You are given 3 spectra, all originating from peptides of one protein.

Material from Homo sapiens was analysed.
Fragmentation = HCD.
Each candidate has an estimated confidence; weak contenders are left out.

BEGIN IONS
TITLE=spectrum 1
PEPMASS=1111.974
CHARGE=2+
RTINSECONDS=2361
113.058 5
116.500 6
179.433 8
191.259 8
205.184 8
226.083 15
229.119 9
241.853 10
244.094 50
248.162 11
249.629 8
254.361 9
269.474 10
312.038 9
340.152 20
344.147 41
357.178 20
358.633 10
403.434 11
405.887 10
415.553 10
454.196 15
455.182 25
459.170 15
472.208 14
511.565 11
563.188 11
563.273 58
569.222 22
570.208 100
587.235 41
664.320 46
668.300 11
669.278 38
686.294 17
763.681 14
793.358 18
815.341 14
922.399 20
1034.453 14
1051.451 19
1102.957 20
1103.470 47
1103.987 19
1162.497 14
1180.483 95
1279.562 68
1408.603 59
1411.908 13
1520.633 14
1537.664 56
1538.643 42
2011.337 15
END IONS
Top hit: QDLDDVEEVEEEETGEETK
Probability: 99%
Fragment ions: 248.162 [y2] | 563.273 [y5] | 664.320 [y6] | 793.358 [y7] | 922.399 [y8] | 1051.451 [y9] | 1180.483 [y10] | 1279.562 [y11] | 1408.603 [y12] | 1537.664 [y13] | 244.094 [b2] | 357.178 [b3] | 472.208 [b4] | 587.235 [b5] | 686.294 [b6] | 815.341 [b7] | 1162.497 [y10-18] | 1520.633 [y13-17] | 226.083 [b2-18] | 340.152 [b3-17] | 454.196 [b4-18] | 455.182 [b4-17] | 569.222 [b5-18] | 570.208 [b5-17] | 668.300 [b6-18] | 669.278 [b6-17] | 1102.957 [precursor-18^2+] | 1103.470 [precursor-17^2+] | 229.119 [internal DL] | 344.147 [internal DLD]

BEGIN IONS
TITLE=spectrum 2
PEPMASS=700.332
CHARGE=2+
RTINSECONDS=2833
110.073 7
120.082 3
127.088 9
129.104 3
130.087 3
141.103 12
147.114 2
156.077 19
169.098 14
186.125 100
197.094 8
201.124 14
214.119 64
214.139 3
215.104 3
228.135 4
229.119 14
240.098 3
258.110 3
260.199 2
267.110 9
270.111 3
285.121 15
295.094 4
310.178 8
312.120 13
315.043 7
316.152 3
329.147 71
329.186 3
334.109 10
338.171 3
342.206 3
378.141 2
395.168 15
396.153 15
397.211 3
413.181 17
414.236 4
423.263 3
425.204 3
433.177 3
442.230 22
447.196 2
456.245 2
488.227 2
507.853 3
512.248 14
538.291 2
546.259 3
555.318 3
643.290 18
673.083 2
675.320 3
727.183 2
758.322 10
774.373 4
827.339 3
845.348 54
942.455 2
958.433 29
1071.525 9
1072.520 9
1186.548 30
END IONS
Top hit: NVDLLSDMVQEH
Probability: 99%
Fragment ions: 156.077 [y1] | 285.121 [y2] | 413.181 [y3] | 512.248 [y4] | 643.290 [y5] | 758.322 [y6] | 845.348 [y7] | 958.433 [y8] | 1071.525 [y9] | 1186.548 [y10] | 214.119 [b2] | 329.147 [b3] | 442.230 [b4] | 555.318 [b5] | 267.110 [y2-18] | 395.168 [y3-18] | 396.153 [y3-17] | 827.339 [y7-18] | 197.094 [b2-17] | 312.120 [b3-17] | 425.204 [b4-17] | 538.291 [b5-17] | 186.125 [a2] | 414.236 [a4] | 201.124 [internal LS] | 215.104 [internal VD] | 228.135 [internal VQ] | 229.119 [internal DL] | 240.098 [internal QE-18] | 258.110 [internal QE] | 316.152 [internal LSD] | 334.109 [internal SDM] | 342.206 [internal DLL] | 433.177 [internal SDMV] | 447.196 [internal LSDM] | 110.073 [Imm-H] | 1072.520 [y9 M+1]

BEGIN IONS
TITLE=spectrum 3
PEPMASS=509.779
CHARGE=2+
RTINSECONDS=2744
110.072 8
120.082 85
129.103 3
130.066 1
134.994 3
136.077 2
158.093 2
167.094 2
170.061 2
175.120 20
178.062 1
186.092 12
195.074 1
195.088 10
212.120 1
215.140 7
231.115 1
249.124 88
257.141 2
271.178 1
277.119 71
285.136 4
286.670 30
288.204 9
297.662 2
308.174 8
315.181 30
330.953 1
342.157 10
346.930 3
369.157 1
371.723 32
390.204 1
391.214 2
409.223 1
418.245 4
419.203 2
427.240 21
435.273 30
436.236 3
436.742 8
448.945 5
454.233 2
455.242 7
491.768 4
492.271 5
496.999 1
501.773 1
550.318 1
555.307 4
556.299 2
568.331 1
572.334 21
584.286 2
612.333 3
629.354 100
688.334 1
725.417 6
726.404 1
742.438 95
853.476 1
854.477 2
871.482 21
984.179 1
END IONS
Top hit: FEIGHFLR
Probability: 99%
Fragment ions: 175.120 [y1] | 288.204 [y2] | 435.273 [y3] | 572.334 [y4] | 286.670 [y4^2+] | 629.354 [y5] | 315.181 [y5^2+] | 742.438 [y6] | 371.723 [y6^2+] | 871.482 [y7] | 277.119 [b2] | 390.204 [b3] | 584.286 [b5] | 158.093 [y1-17] | 271.178 [y2-17] | 418.245 [y3-17] | 555.307 [y4-17] | 612.333 [y5-17] | 725.417 [y6-17] | 853.476 [y7-18] | 427.240 [y7-18^2+] | 249.124 [a2] | 167.094 [internal GH-28] | 195.088 [internal GH] | 257.141 [internal HF-28] | 285.136 [internal HF] | 308.174 [internal IGH] | 342.157 [internal GHF] | 455.242 [internal IGHF] | 110.072 [Imm-H] | 120.082 [Imm-F]

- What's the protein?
  Nucleosome assembly protein 1-like 1 (NAP1L1, P55209).

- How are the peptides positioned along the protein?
  QDLDDVEEVEEEETGEETK (14-32), NVDLLSDMVQEH (177-188), FEIGHFLR (324-331).

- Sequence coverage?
  Covered residues: 39/391 (10%).